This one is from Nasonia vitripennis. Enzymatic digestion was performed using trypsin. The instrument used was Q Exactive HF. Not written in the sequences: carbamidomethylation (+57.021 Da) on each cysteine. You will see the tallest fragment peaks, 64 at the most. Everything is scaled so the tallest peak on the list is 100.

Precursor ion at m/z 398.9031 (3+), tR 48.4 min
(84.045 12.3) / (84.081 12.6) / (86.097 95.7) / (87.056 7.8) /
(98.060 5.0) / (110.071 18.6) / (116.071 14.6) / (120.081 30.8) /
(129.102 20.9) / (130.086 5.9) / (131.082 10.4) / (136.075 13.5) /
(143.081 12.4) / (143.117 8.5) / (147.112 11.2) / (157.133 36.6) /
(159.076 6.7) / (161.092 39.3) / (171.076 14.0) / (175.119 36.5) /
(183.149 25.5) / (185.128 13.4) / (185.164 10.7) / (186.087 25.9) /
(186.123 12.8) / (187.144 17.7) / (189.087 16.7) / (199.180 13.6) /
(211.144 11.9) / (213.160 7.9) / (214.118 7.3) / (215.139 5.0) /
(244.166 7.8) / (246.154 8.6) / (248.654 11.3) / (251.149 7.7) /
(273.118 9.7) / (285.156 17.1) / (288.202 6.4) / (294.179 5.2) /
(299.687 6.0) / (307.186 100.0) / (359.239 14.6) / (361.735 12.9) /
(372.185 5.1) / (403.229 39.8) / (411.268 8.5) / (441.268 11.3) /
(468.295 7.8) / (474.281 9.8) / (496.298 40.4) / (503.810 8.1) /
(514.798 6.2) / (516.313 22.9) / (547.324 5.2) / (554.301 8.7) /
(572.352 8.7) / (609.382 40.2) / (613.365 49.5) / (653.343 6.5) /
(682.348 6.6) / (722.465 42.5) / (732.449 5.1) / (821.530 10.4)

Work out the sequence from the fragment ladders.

Precursor at m/z 398.9031 and 3+, hence neutral mass 1193.687 Da.

y series, reading in from the C-terminus, initial value water plus a proton (19.018):
y1 175.119: +156.101 = R
y2 246.154: +71.035 = A
y3 359.239: +113.085 = L/I
y4 496.298: +137.059 = H
y5 609.382: +113.084 = L/I
y6 722.465: +113.083 = L/I
y7 821.530: +99.065 = V
Step from the final y ion to the whole peptide (MH+): 373.16 = a gap that this step does not resolve

These singly charged ions give only part of the sequence: <373.16>VLLHLAR. L is written for L/I.

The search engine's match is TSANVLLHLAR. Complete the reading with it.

373.16 = TSAN (calculated 373.160)
The peptide's calculated mass is 1193.688 Da.

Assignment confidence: very high, 99%
Peak assignments:
86.097,imm. L/I
87.056,imm. N
110.071,imm. H
161.092,a(2)
171.076,b(2)-H2O
175.119,y(1)
189.087,b(2)
246.154,y(2)
248.654,y(4)^2
273.118,SAN internal
285.156,ANV internal
359.239,y(3)
361.735,y(6)^2
372.185,SANV internal
411.268,y(7)^2
468.295,y(8)^2
496.298,y(4)
503.810,y(9)^2
547.324,y(10)^2
609.382,y(5)
722.465,y(6)
821.530,y(7)